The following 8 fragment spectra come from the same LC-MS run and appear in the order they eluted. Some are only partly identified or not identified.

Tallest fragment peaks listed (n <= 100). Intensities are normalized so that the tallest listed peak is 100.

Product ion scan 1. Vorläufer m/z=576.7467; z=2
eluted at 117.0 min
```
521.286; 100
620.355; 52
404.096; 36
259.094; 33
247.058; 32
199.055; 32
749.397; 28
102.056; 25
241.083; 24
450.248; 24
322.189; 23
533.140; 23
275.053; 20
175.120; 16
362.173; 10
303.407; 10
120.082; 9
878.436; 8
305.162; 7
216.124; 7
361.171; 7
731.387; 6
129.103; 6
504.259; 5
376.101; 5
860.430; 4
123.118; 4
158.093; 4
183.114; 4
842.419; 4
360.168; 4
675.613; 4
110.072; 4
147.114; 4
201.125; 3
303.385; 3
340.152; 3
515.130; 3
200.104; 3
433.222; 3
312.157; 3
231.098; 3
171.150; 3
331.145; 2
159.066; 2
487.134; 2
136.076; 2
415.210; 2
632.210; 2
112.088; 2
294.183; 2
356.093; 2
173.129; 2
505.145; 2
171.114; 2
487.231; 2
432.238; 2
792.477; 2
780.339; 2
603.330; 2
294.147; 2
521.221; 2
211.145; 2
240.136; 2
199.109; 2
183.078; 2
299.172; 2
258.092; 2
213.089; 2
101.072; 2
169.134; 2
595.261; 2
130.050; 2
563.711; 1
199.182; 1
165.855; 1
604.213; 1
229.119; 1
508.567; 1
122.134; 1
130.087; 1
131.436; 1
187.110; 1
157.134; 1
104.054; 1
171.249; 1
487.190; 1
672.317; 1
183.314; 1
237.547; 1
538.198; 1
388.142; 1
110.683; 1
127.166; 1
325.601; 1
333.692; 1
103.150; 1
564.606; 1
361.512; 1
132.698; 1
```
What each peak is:
* 101.072 = immonium Q
* 102.056 = immonium E
* 104.054 = immonium M
* 112.088 = immonium R-NH3
* 120.082 = immonium F
* 158.093 = y1-NH3
* 171.114 = internal VA
* 175.120 = y1
* 200.104 = internal AQ
* 201.125 = internal EV-CO
* 229.119 = internal EV
* 231.098 = internal EE-CO
* 241.083 = internal EE-H2O
* 247.058 = a2
* 259.094 = internal EE
* 275.053 = b2
* 299.172 = internal VAQ
* 305.162 = y2-NH3
* 322.189 = y2
* 376.101 = a3
* 404.096 = b3
* 432.238 = y3-H2O
* 433.222 = y3-NH3
* 450.248 = y3
* 504.259 = y4-NH3
* 505.145 = a4
* 515.130 = b4-H2O
* 521.286 = y4
* 533.140 = b4
* 603.330 = y5-NH3
* 604.213 = a5
* 620.355 = y5
* 632.210 = b5
* 731.387 = y6-H2O
* 749.397 = y6
* 860.430 = y7-H2O
* 878.436 = y7
Rank 1: C[+39.9949]MEEVAQFR
Estimated confidence: 75%
Next best: another sequence or form [25%]
Observed mass: 1151.479 Da

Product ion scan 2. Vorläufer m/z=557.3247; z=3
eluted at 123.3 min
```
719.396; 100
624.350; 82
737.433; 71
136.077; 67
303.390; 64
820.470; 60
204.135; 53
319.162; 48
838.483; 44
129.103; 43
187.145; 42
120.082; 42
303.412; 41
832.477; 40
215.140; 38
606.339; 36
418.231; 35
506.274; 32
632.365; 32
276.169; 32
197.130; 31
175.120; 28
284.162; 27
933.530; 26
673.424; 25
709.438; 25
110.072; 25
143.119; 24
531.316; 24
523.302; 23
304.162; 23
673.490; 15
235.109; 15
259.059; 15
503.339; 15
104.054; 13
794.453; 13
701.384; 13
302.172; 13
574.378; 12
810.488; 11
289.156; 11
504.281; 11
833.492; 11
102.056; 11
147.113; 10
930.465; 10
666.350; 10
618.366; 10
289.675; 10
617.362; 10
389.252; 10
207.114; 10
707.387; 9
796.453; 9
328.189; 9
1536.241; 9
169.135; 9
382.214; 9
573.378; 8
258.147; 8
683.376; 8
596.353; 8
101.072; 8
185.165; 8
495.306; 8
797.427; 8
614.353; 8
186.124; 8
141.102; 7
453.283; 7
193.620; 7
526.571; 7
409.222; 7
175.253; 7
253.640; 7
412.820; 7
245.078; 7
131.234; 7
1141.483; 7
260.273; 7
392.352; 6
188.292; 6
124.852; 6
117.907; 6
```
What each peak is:
* 129.103 = y1-H2O
* 147.113 = y1
* 186.124 = y2-H2O
* 187.145 = internal TL-CO
* 197.130 = internal TL-H2O
* 204.135 = y2
* 215.140 = internal TL
* 253.640 = b5-NH3++
* 258.147 = internal GVT
* 284.162 = internal TLS-H2O
* 302.172 = internal TLS
* 304.162 = b6-NH3++
* 319.162 = y3
* 328.189 = internal LVD
* 418.231 = y4
* 495.306 = a5
* 506.274 = b5-NH3
* 523.302 = b5
* 531.316 = y5
* 596.353 = a6
* 606.339 = b6-H2O
* 614.353 = y6-H2O
* 624.350 = b6
* 632.365 = y6
* 701.384 = y7-H2O
* 709.438 = a7
* 719.396 = y7
* 737.433 = b7
* 810.488 = a8
* 820.470 = b8-H2O
* 832.477 = y8
* 838.483 = b8
* 933.530 = y9
Rank 1: LRD[-18.0106]GVTLTLSTLVDGK
Estimated confidence: 80%
Next best: another sequence or form [20%]
Observed mass: 1668.952 Da

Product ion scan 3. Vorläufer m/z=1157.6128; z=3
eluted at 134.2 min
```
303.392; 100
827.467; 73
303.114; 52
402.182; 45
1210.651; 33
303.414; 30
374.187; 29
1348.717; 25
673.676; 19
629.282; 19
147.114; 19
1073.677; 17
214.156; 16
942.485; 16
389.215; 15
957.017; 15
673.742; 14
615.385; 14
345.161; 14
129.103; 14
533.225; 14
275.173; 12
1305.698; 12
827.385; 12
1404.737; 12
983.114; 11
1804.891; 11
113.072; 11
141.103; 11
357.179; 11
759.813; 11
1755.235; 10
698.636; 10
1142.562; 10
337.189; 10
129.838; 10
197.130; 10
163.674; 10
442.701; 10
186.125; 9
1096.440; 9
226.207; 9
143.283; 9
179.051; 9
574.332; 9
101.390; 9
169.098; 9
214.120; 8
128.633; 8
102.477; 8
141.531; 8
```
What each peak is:
* 129.103 = y1-H2O
* 147.114 = y1
* 186.125 = y2-H2O
* 275.173 = y3
* 303.114 = b3
* 345.161 = internal MNV
* 374.187 = a4
* 389.215 = y4
* 402.182 = b4
* 533.225 = b5
* 615.385 = y6
* 629.282 = b6-NH3
* 827.467 = y8
* 942.485 = y9
* 1142.562 = b22-NH3++
* 1348.717 = y26++
Rank 1: GMNVMLQSEN[+0.9840]GILGLGPFPTKDKVDPDLINAGK at M+1
Estimated confidence: 65%
Next best: GMNVMLQSENGILGLGPFPTKDKVDPDLINAGK at M+2 [25%]
Observed mass: 3469.817 Da (M+1 peak)

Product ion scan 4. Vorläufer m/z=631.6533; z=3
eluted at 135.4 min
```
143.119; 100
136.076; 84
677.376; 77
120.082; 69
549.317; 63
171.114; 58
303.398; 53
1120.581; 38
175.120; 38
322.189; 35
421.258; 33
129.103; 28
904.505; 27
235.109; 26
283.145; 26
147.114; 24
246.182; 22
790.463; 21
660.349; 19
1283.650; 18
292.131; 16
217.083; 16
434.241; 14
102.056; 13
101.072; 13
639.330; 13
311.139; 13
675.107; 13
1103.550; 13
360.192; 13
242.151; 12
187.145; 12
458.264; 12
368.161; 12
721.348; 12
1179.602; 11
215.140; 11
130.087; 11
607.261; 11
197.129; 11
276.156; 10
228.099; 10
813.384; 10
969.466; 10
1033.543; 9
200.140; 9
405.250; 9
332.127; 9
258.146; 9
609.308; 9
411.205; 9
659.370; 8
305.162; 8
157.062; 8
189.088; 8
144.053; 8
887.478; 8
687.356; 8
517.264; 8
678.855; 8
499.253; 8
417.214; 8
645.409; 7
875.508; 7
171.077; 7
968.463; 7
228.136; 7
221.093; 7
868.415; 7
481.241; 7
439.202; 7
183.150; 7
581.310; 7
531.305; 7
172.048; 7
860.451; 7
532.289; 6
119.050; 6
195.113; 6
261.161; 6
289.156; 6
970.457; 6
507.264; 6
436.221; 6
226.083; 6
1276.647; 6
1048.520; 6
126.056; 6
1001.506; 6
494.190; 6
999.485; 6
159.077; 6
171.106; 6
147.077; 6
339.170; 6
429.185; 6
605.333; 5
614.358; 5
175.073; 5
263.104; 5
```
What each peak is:
* 101.072 = immonium Q
* 102.056 = immonium E
* 120.082 = immonium F
* 136.076 = immonium Y
* 143.119 = a2
* 171.114 = b2
* 175.120 = y1
* 189.088 = internal SE-CO
* 200.140 = internal NL-CO
* 217.083 = internal SE
* 221.093 = internal GY
* 228.136 = internal NL
* 242.151 = b3
* 283.145 = internal YF-CO
* 292.131 = internal AGY
* 305.162 = y2-NH3
* 311.139 = internal YF
* 322.189 = y2
* 368.161 = internal GYF
* 421.258 = y3
* 439.202 = internal AGYF
* 494.190 = internal YSEN
* 531.305 = y4-H2O
* 532.289 = y4-NH3
* 549.317 = y4
* 581.310 = a6
* 609.308 = b6
* 660.349 = y5-NH3
* 677.376 = y5
* 790.463 = y6
* 887.478 = y7-NH3
* 904.505 = y7
* 1033.543 = y8
* 1103.550 = y9-NH3
* 1120.581 = y9
* 1283.650 = y10
Rank 1: GLAGYFYSENLQQVFR at M+1
Estimated confidence: 99%
Next best: -
Observed mass: 1891.938 Da (M+1 peak)

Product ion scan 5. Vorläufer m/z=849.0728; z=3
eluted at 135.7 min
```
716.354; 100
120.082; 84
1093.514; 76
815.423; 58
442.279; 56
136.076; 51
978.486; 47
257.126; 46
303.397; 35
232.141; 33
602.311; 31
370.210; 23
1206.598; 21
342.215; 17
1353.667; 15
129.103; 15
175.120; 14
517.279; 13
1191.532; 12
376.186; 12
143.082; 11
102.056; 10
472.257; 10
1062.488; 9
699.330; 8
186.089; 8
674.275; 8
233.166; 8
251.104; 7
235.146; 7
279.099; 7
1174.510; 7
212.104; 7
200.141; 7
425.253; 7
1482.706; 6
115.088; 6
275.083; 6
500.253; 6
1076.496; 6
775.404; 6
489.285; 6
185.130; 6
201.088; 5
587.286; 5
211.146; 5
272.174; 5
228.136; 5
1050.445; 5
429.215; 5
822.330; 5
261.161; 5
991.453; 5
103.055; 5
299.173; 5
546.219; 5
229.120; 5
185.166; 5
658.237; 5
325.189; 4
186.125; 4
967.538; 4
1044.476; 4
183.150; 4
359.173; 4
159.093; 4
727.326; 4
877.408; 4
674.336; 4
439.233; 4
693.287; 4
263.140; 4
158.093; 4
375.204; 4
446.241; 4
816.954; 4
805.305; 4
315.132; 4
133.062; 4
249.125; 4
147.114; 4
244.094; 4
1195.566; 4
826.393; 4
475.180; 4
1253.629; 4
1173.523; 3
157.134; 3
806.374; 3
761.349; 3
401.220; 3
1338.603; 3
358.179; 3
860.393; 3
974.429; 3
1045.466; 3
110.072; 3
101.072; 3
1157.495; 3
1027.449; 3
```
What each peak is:
* 102.056 = immonium E
* 115.088 = a2
* 120.082 = immonium F
* 136.076 = immonium Y
* 143.082 = b2
* 158.093 = y1-NH3
* 175.120 = y1
* 183.150 = internal PI-CO
* 186.089 = internal AN
* 200.141 = internal NL-CO
* 201.088 = internal AE
* 211.146 = internal PI
* 228.136 = internal NL
* 229.120 = internal LD
* 232.141 = y2
* 233.166 = internal LF-CO
* 235.146 = internal YV-CO
* 251.104 = internal DY-CO
* 257.126 = b3
* 261.161 = internal LF
* 263.140 = internal YV
* 275.083 = internal NC[+57.0215]
* 279.099 = internal DY
* 299.173 = internal ANL
* 315.132 = internal NAE
* 342.215 = a4
* 370.210 = b4
* 375.204 = internal NLF
* 376.186 = internal FLD
* 425.253 = y4-NH3
* 442.279 = y4
* 446.241 = internal ANLF
* 489.285 = a5
* 500.253 = b5-NH3
* 517.279 = b5
* 587.286 = b6-NH3
* 602.311 = y5
* 699.330 = y6-NH3
* 716.354 = y6
* 806.374 = b8
* 815.423 = y7
* 877.408 = b9
* 974.429 = b10-NH3
* 978.486 = y8
* 991.453 = b10
* 1044.476 = b11-H2O
* 1045.466 = b11-NH3
* 1062.488 = b11
* 1076.496 = y9-NH3
* 1093.514 = y9
* 1173.523 = b12-H2O
* 1174.510 = b12-NH3
* 1191.532 = b12
* 1206.598 = y10
* 1338.603 = b13
* 1353.667 = y11
* 1482.706 = y12
Rank 1: AANLFSSDANAEFLDYVNC[+57.0215]PIGR at M+1
Estimated confidence: 99%
Next best: -
Observed mass: 2544.197 Da (M+1 peak)

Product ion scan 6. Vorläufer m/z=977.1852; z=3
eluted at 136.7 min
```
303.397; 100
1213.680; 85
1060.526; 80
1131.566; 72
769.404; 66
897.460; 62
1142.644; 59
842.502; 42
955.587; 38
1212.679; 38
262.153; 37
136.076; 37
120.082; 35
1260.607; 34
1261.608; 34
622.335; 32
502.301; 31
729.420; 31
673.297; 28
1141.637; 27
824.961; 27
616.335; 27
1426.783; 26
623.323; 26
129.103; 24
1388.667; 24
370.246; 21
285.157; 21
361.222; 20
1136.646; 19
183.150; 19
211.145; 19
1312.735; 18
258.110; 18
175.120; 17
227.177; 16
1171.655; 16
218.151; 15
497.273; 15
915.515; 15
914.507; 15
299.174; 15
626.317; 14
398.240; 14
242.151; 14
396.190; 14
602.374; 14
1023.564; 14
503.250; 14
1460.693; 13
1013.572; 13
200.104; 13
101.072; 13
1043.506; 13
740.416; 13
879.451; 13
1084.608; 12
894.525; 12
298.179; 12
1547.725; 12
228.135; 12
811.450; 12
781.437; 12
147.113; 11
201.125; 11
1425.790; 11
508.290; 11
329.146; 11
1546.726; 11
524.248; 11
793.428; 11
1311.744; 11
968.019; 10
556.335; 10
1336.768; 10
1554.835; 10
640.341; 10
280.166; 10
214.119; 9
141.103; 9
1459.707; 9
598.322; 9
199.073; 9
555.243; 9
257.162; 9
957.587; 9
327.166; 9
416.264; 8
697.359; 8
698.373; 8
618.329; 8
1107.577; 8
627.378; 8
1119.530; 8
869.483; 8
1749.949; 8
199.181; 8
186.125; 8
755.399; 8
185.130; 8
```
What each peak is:
* 101.072 = immonium Q
* 120.082 = immonium F
* 136.076 = immonium Y
* 175.120 = y1
* 262.153 = y2
* 280.166 = internal PLS-H2O
* 298.179 = internal PLS
* 329.146 = internal AQE
* 361.222 = y3
* 497.273 = internal PLSAQ
* 503.250 = b5
* 508.290 = y4
* 598.322 = b6-H2O
* 616.335 = b6
* 622.335 = y5
* 626.317 = internal PLSAQE
* 729.420 = b7
* 769.404 = y6
* 842.502 = b8
* 879.451 = y7-H2O
* 897.460 = y7
* 955.587 = b9
* 1060.526 = y8
* 1131.566 = y9
* 1171.655 = b11
* 1260.607 = y10
* 1261.608 = y10 M+1
* 1388.667 = y11
* 1459.707 = y12
* 1546.726 = y13
* 1547.725 = y13 M+1
Rank 1: SKASEILLLSEPLSAQEAYQFNFVSR at M+2
Estimated confidence: 99%
Next best: -
Observed mass: 2928.534 Da (M+2 peak)

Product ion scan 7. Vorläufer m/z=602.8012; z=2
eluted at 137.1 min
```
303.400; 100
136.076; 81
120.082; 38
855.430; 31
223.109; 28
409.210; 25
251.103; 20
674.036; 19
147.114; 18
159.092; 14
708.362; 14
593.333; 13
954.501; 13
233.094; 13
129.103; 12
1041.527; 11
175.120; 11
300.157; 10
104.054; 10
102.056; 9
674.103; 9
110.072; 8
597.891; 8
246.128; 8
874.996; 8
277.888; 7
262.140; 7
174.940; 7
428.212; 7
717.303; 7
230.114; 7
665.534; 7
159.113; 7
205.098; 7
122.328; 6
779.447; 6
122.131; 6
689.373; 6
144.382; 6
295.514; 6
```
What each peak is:
* 120.082 = immonium F
* 129.103 = y1-H2O
* 136.076 = immonium Y
* 147.114 = y1
* 223.109 = a2
* 233.094 = b2-H2O
* 251.103 = b2
* 262.140 = y2
* 300.157 = internal N[+0.9840]AI
* 409.210 = y3
* 428.212 = y7++
* 593.333 = y5
* 708.362 = y6
* 855.430 = y7
* 954.501 = y8
* 1041.527 = y9
Rank 1: YSVFN[+0.9840]AIFDK
Estimated confidence: 99%
Next best: -
Observed mass: 1203.588 Da

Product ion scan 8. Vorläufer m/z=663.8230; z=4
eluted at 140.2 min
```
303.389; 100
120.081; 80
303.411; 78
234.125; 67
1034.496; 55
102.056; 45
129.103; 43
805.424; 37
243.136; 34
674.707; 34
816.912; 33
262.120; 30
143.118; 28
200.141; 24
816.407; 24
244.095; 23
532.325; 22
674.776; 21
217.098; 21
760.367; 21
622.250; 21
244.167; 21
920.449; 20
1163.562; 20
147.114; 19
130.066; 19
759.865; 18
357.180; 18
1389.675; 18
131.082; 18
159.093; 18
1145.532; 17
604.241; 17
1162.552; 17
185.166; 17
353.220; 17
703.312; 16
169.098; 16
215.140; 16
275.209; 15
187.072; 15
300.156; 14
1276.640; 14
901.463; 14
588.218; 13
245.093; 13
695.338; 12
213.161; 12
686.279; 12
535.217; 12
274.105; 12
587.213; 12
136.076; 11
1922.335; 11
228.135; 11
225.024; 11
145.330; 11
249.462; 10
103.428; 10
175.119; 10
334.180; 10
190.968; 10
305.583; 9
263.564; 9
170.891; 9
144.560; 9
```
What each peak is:
* 102.056 = immonium E
* 120.081 = immonium F
* 129.103 = y1-H2O
* 147.114 = y1
* 159.093 = immonium W
* 234.125 = a2
* 245.093 = b2-NH3
* 262.120 = b2
* 274.105 = internal SAD
* 275.209 = y2
* 300.156 = internal EGI
* 357.180 = internal LEN
* 532.325 = y4
* 535.217 = b5
* 604.241 = b6-H2O
* 622.250 = b6
* 695.338 = y12++
* 703.312 = b7-H2O
* 759.865 = y13++
* 760.367 = y13++ M+1
* 805.424 = y7
* 816.407 = y14++
* 816.912 = y14++ M+1
* 901.463 = y16++
* 920.449 = y8
* 1034.496 = y9
* 1145.532 = y10-NH3
* 1162.552 = y10
* 1163.562 = y10 M+1
* 1389.675 = y12
Rank 1: NFSADSVEGILENLQNDGSEWAKK at M+1
Estimated confidence: 99%
Next best: -
Observed mass: 2651.263 Da (M+1 peak)

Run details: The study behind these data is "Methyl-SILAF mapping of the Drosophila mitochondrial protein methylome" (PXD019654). The sample under study is from Drosophila melanogaster. Proteins were cut into peptides with trypsin. Ions fragmented via HCD.